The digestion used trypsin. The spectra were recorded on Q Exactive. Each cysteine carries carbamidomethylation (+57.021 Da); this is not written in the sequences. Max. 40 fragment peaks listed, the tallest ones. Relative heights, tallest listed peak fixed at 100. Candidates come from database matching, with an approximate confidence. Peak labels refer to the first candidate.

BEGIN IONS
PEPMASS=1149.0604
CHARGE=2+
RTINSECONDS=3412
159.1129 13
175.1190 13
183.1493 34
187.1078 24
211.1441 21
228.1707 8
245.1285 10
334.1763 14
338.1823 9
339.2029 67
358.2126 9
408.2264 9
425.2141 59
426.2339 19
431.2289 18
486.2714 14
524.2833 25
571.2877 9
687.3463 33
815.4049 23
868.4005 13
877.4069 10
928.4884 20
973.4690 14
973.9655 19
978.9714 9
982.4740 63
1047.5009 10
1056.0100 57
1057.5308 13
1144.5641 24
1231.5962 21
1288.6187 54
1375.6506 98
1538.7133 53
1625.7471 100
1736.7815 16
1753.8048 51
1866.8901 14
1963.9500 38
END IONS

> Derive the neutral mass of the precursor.
2296.106 Da, calculated as (m/z − 1.00728) × 2.

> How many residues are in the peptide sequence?
20 residues in total.

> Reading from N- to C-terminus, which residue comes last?
Arginine (R)

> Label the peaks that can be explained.
1625.7471,y14
1375.6506,y12
339.2029,int(PIQ)
982.4740,y17^2
425.2141,y3
1056.0100,y18^2
1288.6187,y11
1538.7133,y13
1753.8048,y15
1963.9500,y17
183.1493,int(PI-CO)
687.3463,y5
524.2833,y4
1144.5641,y9
187.1078,b2
815.4049,y6
211.1441,int(PI)
1231.5962,y10
928.4884,y7
973.9655,y17-NH3^2
426.2339,int(PIQS)
431.2289,b4
1736.7815,y15-NH3
486.2714,int(FPIQ)
1866.8901,y16
973.4690,y17-H2O^2
334.1763,b3
159.1129,a2
175.1190,y1
868.4005,y15-H2O^2
1057.5308,y8
245.1285,int(FP)
1047.5009,y18-NH3^2
877.4069,y15^2
358.2126,int(FPI)
338.1823,y2

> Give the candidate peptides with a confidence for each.
SVFPIQSYSGSSELQYVSYR - very strong, 99%